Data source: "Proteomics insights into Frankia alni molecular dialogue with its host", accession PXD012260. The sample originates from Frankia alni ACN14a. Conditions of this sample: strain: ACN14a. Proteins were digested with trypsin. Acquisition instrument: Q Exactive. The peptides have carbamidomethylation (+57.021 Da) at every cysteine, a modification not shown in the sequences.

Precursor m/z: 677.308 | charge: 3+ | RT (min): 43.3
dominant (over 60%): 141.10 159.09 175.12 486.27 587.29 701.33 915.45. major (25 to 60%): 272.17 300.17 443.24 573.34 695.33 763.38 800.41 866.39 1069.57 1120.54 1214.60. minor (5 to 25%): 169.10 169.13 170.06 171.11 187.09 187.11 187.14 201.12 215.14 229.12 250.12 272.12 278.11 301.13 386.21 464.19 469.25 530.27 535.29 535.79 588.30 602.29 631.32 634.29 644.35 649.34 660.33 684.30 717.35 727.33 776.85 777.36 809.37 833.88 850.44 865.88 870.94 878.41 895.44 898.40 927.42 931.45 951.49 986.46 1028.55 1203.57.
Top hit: IWNYWM(+15.99)GGKDNYPVDR
Confidence: 0.90
Lower-ranked matches: none found
PTMs: oxidation on M6 | Molecular formula: C93H128N24O26S | Theoretical neutral mass: 2028.9152 Da | Bond coverage: 8 of 15 | Protein match: S-adenosyl methyltransferase (FRAAL5458, Q0REL7) | Protein positions: 16-31 | Organism: Frankia alni
Fragment ions: {"159.09": "imm. W", "175.12": "y1", "272.17": "a2", "300.17": "b2", "464.19": "int WNY", "486.27": "y4", "631.32": "y5-H2O", "634.29": "b10++", "649.34": "y5", "695.33": "y12-CH4SO++", "727.33": "y12++", "763.38": "y6", "833.88": "y14-CH4SO++", "865.88": "y14++", "866.39": "y14++ 13C", "878.41": "y7", "1120.54": "y10", "1203.57": "y11-CH4SO"}